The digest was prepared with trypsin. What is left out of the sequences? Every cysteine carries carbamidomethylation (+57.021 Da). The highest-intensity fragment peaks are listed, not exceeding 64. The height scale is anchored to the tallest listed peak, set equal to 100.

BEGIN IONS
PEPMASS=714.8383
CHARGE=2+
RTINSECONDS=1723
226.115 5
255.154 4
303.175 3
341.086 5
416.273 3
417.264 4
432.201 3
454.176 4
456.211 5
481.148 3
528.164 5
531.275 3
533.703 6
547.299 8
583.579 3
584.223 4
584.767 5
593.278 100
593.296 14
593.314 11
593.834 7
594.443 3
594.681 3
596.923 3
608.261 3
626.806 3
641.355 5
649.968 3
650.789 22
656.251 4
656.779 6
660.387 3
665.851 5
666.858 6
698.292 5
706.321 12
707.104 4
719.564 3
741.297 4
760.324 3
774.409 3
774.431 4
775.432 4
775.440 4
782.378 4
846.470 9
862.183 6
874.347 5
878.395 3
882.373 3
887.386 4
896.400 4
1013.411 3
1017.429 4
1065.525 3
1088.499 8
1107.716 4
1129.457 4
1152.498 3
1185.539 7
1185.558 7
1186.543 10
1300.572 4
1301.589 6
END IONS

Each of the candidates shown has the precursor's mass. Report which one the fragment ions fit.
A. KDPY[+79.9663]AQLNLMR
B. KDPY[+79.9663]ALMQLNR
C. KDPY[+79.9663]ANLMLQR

C; KDPY[+79.9663]ANLMLQR. Per candidate, the matched b and y ions number 8 for A, 7 for B and 12 for C.

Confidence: 0.99
Interpreted peaks: 226.115 (b2-H2O), 303.175 (y2), 341.086 (internal-PY[+79.9663]), 547.299 (y4), 584.223 (b4), 584.767 (y9-NH3++), 593.278 (y9++), 650.789 (y10++), 660.387 (y5), 665.851 (precursor-H3PO4++), 706.321 (precursor-NH3++), 774.431 (y6), 882.373 (b7), 1013.411 (b8), 1088.499 (y8), 1185.558 (y9), 1300.572 (y10)